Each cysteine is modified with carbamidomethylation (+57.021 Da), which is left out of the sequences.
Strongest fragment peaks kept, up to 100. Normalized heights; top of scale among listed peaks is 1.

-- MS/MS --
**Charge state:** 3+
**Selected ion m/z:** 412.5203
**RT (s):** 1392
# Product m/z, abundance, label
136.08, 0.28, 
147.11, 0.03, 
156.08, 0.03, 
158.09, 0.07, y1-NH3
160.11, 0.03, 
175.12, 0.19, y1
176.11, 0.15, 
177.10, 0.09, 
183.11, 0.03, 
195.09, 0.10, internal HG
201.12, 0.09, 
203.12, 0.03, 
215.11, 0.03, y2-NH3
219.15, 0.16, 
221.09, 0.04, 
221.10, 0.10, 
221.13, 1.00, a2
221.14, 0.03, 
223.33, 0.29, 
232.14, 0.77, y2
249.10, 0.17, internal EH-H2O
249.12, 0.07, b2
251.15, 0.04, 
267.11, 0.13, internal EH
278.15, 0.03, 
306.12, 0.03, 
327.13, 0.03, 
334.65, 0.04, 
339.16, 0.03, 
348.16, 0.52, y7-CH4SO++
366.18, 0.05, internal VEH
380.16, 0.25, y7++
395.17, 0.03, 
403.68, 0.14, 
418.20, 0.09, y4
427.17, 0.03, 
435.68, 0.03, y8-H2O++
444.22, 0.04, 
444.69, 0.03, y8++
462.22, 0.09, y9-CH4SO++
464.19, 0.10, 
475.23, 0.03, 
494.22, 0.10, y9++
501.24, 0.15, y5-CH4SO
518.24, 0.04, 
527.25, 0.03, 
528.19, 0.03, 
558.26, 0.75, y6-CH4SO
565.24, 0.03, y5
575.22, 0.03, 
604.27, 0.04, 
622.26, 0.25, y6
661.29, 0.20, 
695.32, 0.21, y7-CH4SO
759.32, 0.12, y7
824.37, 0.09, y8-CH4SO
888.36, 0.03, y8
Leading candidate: TFVEHGM(+15.99)ADGR
How sure: very strong, 99%
Also possible: none
Modifications: oxidation on M7
Calculated monoisotopic mass: 1234.5401 Da
Error: -0.8 ppm
Explained intensity: 70%
Cleavages seen: 8 of 10
Species: Cajanus cajan
Neutral mass: 1234.539 Da
Stretches of unproven order: T1-F2, A8-D9

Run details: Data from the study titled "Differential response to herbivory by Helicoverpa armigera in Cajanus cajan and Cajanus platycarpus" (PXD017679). In terms of species, the sample is from Cajanus cajan. Conditions of this sample: material: leaf. The enzyme used for digestion was trypsin. Recorded on Q Exactive HF.